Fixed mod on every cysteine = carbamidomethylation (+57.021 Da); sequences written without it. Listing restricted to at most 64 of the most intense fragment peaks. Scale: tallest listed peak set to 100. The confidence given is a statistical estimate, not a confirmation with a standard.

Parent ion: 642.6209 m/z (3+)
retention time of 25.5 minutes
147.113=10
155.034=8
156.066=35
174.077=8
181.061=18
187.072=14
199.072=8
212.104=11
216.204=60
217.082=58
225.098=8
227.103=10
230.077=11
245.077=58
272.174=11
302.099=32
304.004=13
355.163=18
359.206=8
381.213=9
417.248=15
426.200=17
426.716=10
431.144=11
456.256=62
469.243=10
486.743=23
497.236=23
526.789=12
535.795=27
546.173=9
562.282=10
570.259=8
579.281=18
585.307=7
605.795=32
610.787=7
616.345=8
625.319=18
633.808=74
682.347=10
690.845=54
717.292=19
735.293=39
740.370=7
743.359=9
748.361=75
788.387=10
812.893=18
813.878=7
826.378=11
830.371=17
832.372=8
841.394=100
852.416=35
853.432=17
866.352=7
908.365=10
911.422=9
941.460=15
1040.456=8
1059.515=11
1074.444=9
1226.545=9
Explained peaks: {"359.21": "y3 +PSR", "456.26": "y4 +P", "585.31": "y5 +E", "682.35": "y6 +P", "852.42": "y8 +P(ox)G", "426.72": "y8^2", "562.28": "y10^2 +RD", "605.80": "y11^2 +S", "690.85": "y13^2 +VA", "748.36": "y14^2 +D", "812.89": "y15^2 +E", "841.39": "y16^2 +G", "245.08": "b2 +DE", "302.10": "b3 +G", "431.14": "b4 +E", "546.17": "b5 +D", "1074.44": "b10", "832.37": "y16-18^2", "217.08": "a2", "187.07": "EG internal", "227.10": "PE internal"}
Sequence: DEGEDVASRDP(ox)GPEPPSR, moderate, 70%
Measured neutral mass: 1924.841 Da

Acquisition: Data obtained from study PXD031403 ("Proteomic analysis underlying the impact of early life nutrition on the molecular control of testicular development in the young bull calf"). The sample originates from Bos taurus. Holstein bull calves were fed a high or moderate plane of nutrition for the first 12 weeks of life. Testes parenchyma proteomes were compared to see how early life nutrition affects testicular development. Sample details: material: testes parenchyma. The peptides come from proteins digested with trypsin. Instrument: Q Exactive; fragmentation: HCD.